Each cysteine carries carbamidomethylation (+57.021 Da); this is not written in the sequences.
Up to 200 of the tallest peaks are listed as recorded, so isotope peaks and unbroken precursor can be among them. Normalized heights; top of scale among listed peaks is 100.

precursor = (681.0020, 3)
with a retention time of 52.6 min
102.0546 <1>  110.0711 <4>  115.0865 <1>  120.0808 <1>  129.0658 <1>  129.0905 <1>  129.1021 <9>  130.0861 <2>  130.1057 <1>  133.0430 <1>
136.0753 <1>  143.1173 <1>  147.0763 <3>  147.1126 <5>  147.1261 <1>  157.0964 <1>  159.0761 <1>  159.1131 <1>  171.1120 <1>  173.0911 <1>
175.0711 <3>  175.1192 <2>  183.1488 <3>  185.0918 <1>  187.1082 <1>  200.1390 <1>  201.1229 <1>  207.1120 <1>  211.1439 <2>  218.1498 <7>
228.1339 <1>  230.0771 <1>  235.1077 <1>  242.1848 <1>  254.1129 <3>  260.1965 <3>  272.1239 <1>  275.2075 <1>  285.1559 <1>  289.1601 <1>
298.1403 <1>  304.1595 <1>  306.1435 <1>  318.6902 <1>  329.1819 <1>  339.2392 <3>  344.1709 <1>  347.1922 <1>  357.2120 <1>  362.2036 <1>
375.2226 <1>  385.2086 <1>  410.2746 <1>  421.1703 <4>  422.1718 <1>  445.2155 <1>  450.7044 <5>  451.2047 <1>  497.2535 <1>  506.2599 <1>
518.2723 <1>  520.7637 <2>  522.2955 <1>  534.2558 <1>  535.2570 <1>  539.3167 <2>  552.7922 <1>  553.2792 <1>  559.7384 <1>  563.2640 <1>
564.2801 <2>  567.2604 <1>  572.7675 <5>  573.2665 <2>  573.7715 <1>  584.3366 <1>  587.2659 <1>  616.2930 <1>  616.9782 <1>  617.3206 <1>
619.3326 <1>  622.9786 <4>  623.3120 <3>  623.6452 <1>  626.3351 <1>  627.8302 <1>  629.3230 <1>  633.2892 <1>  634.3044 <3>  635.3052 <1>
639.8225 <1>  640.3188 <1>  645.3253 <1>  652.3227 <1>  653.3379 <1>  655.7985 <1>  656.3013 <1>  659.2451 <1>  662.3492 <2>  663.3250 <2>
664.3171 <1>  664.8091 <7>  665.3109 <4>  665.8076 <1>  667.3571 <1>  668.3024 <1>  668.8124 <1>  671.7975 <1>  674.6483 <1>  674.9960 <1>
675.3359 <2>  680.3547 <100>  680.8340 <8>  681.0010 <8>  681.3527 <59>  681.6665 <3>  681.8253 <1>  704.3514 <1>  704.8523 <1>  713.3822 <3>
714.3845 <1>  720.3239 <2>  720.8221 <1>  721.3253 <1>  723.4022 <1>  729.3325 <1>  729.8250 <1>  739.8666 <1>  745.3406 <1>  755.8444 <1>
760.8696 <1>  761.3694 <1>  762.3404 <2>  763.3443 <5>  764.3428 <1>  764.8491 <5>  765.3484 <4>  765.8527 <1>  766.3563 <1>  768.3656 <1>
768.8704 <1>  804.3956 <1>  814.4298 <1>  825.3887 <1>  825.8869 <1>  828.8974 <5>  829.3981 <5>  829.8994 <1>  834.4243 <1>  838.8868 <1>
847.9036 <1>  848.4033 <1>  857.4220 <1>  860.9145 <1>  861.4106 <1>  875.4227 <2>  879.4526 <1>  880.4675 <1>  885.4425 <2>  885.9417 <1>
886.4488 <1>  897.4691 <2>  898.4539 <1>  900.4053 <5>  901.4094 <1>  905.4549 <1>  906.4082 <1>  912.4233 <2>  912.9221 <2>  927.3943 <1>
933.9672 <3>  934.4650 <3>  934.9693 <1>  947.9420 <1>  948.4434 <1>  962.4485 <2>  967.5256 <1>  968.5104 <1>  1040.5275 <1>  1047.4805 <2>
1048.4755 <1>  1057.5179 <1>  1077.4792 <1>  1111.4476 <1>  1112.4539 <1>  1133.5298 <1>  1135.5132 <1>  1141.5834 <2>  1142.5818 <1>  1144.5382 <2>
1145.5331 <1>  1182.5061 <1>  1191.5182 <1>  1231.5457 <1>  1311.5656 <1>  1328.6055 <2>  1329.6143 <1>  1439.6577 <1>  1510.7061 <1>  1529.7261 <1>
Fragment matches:
- y_1 +K, 147.1126
- y_2 +A, 218.1498
- y_3 +E, 347.1922
- y_5 +SE, 563.2640
- y_6 +A, 634.3044
- y_7 +E, 763.3443
- y_8 +H, 900.4053
- y_8++, 450.7044
- y_9 +F, 1047.4805
- y_10 +P, 1144.5382
- y_10++, 572.7675
- y_11 +S, 1231.5457
- y_12 +P, 1328.6055
- y_12++, 664.8091
- y_13++ +E, 729.3325
- y_14++ +A, 764.8491
- y_15++ +K, 828.8974
- y_16++ +L, 885.4425
- y_17++ +P, 933.9672
- y_17+++, 622.9786
- b_2 +SS, 175.0711
- b_3 +P, 272.1239
- b_4 +L, 385.2086
- b_6 +KA, 584.3366
- b_7 +E, 713.3822
- b_9 +PS, 897.4691
- b_11 +PF, 1141.5834
- b_12++ +H, 639.8225
- b_13++ +E, 704.3514
- b_14++ +A, 739.8666
- b_16++ +SE, 847.9036
- b_17++ +E, 912.4233
- b_18++ +A, 947.9420
- y_1-H2O, 129.1021
- y_1-NH3, 130.0861
- y_2-H2O, 200.1390
- y_2-NH3, 201.1229
- y_3-H2O, 329.1819
- y_7-H2O, 745.3406
- y_12-H2O++, 655.7985
- y_12-NH3++, 656.3013
- y_13-H2O, 1439.6577
- y_13-H2O++, 720.3239
- y_14-H2O++, 755.8444
- b_3-H2O, 254.1129
- b_9-H2O, 879.4526
- b_16-H2O++, 838.8868
- a_2, 147.0763
- a_4, 357.2120
- prec-H2O+++, 674.9960
- prec+++, 681.0010
- int SP-CO, 157.0964
- int AS, 159.0761
- int PL-CO, 183.1488
- int SP, 185.0918
- int PL, 211.1439
- int LK, 242.1848
- int AEP, 298.1403
- int PLK, 339.2392
- int PLKA, 410.2746
- int PLKAE, 539.3167
- immonium E, 102.0546
- immonium H, 110.0711
- immonium F, 120.0808
- y_1-H2O M+1, 130.1057
- y_8++ M+1, 451.2047
- y_10++ M+1, 573.2665
- y_10++ M+2, 573.7715
- y_17+++ M+1, 623.3120
- y_17+++ M+2, 623.6452
- y_6 M+1, 635.3052
- b_12++ M+1, 640.3188
- y_12++ M+1, 665.3109
- y_12++ M+2, 665.8076
- prec-H2O+++ M+1, 675.3359
- b_13++ M+1, 704.8523
- b_7 M+1, 714.3845
- y_13-H2O++ M+1, 720.8221
- y_13-H2O++ M+2, 721.3253
- y_7 M+1, 764.3428
- y_14++ M+1, 765.3484
- y_14++ M+2, 765.8527
- y_14++ M+3, 766.3563
- y_15++ M+1, 829.3981
- y_15++ M+2, 829.8994
- b_16++ M+1, 848.4033
- y_16++ M+1, 885.9417
- y_16++ M+2, 886.4488
- y_8 M+1, 901.4094
- b_17++ M+1, 912.9221
- y_17++ M+1, 934.4650
- y_17++ M+2, 934.9693
- b_18++ M+1, 948.4434
- y_9 M+1, 1048.4755
- b_11 M+1, 1142.5818
- y_10 M+1, 1145.5331
- y_12 M+1, 1329.6143
Assignment: SSPLKAEPSPFHEASEEAK
ID confidence: 99%
Also possible: n/a
PTMs: none
Measured neutral mass: 2039.984 Da
Likely interfering peptide: GINDSLEDTQNR, 2+, precursor 681.32. Ions: b_2 171.1120, y_1 175.1192, b_3 285.1559, y_2 289.1601, y_6 762.3404, y_7 875.4227, y_8 962.4485, y_9 1077.4792, y_10 1191.5182

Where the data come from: The proteins were cleaved with trypsin. The fragmentation method was HCD, and the measurements were made on Orbitrap Exploris 480.